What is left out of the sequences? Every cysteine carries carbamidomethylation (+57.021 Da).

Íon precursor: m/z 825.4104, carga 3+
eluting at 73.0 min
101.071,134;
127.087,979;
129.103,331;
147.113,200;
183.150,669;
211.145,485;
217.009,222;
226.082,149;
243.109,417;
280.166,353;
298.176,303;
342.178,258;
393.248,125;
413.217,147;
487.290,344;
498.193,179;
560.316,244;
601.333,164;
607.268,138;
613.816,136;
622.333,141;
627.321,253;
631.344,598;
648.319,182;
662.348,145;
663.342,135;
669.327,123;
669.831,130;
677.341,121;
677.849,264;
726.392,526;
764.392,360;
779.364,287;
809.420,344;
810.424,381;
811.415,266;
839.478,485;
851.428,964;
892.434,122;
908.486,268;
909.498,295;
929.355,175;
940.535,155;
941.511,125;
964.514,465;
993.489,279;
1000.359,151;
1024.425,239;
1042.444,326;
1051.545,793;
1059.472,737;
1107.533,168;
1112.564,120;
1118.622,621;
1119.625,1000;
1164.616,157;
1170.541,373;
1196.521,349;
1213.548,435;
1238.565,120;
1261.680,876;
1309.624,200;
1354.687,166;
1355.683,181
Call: TSEANHDSSLK[Carbamyl]PLSISYNPATAK
Confidence in the match: 0.90
Alternatives: -
Formula: C105H168N30O39
Calculated monoisotopic mass: 2473.2085 Da
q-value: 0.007
Protein match: Carbonic anhydrase 1 (Ca1, P13634)
Labelled peaks: 129.103 y(1)-H2O, 147.113 y(1), 280.166 internal-PLS-H2O, 298.176 internal-PLS, 487.290 y(5), 601.333 y(6), 622.333 y(12)-H2O²⁺, 631.344 y(12)²⁺, 764.392 y(7), 851.428 y(8), 929.355 b(9), 964.514 y(9), 1024.425 b(10)-H2O, 1042.444 b(10), 1051.545 y(10), 1164.616 y(11), 1196.521 b(11)-NH3, 1213.548 b(11), 1261.680 y(12)

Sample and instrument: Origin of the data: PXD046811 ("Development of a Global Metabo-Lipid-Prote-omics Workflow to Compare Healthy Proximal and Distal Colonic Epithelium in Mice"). The sample was prepared from Mus musculus. The sample: genotype: wild type; health: healthy. Digestion: trypsin. Instrument used: Q Exactive HF-X. Fragmentation used: HCD.